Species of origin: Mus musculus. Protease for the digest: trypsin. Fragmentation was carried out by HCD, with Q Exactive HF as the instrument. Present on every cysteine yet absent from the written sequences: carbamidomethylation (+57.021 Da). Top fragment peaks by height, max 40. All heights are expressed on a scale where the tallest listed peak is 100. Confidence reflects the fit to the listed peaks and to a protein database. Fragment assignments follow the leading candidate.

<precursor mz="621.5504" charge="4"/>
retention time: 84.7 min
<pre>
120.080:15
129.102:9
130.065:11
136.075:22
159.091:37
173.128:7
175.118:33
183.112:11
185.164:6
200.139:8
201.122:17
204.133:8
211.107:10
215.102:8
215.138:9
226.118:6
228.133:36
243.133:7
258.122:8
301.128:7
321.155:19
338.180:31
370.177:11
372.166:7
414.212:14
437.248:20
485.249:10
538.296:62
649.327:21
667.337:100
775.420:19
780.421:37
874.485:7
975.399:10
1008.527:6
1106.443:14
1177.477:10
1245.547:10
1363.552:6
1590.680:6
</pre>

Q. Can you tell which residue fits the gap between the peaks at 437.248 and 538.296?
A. Subtraction gives 101.048, which matches the residue mass of threonine (T) (101.048).

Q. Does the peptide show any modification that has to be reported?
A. No.

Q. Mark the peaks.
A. {"175.118": "y1 +R", "338.180": "y2 +Y", "437.248": "y3 +V", "538.296": "y4 +T", "667.337": "y5 +E", "780.421": "y6 +I", "1008.527": "y8 +DI", "228.133": "b2 +IN", "414.212": "b3 +W", "485.249": "b4 +A", "1245.547": "b10", "1590.680": "b13 +MVD", "321.155": "y2-NH3", "649.327": "y5-H2O", "211.107": "b2-NH3", "200.139": "a2", "173.128": "int(TV-CO)", "183.112": "int(TV-H2O)", "201.122": "int(TV)", "215.102": "int(VD)", "215.138": "int(IE-CO)", "243.133": "int(IE)", "258.122": "int(WA)", "301.128": "int(NW)", "372.166": "int(NWA)", "136.075": "imm. Y", "159.091": "imm. W"}

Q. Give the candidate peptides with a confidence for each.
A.
* INWAMEDKQEMVDIIETVYR (secure)

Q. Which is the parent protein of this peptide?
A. Thioredoxin-like protein 4A (Txnl4a, P83877), residues 102 to 121.

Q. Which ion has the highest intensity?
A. For m/z 667.337, the assignment is y5: the last 5 residues (ETVYR), charge 1+.

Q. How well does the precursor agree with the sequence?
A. Compared with the calculated m/z (621.5541), the error amounts to -5.9 ppm.